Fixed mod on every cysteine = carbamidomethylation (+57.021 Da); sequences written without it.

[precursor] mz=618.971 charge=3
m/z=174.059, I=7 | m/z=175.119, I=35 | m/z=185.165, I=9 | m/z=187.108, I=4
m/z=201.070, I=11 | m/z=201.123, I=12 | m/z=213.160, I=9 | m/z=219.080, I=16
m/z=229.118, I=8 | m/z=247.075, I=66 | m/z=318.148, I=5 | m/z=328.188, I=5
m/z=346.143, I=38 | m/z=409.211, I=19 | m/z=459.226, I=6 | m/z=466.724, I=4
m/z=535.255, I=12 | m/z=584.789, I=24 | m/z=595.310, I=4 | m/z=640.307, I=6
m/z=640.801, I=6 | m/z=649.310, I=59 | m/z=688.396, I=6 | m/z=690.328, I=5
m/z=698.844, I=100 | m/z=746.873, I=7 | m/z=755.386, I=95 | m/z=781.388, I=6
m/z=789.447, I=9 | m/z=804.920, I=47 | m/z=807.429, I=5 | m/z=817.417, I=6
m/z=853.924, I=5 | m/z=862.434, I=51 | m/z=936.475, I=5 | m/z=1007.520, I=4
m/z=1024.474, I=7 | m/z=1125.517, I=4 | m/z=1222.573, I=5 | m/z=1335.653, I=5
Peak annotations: 175.119 is y1 | 185.165 is int VL-CO | 201.123 is int VE-CO | 213.160 is int VL | 219.080 is a2 | 229.118 is int VE | 247.075 is b2 | 318.148 is a3 | 328.188 is int DVL | 346.143 is b3 | 409.211 is y6^2 | 459.226 is b4 | 466.724 is y7^2 | 535.255 is y8^2 | 584.789 is y9^2 | 640.307 is y10-H2O^2 | 640.801 is y10-NH3^2 | 649.310 is y10^2 | 690.328 is y11-NH3^2 | 698.844 is y11^2 | 746.873 is y12-NH3^2 | 755.386 is y12^2 | 804.920 is y13^2 | 817.417 is y6 | 853.924 is y14-NH3^2 | 862.434 is y14^2
Rank 1: MDVLVEVHN[Deamidated]ERELDR 99%
Mods: deamidation on N9
Elemental formula: C77H127N23O28S
Share of listed intensity explained: 89%
Precursor neutral mass: 1853.891 Da
Order not shown by the fragments: E10-D14

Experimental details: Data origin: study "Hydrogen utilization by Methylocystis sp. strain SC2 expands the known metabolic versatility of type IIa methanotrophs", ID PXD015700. The sample analysed here came from Methylocystis hydrogenophila. The study tests whether the type IIa methanotroph Methylocystis sp. strain SC2 can use hydrogen together with methane to raise biomass and protein yield. Cultures were grown at different CH4/O2 ratios with or without added H2, and their proteomes were compared by label-free proteomics. Recorded for this sample: strain: SC2; material: cells. The digest was prepared with trypsin. Instrument used: Q Exactive.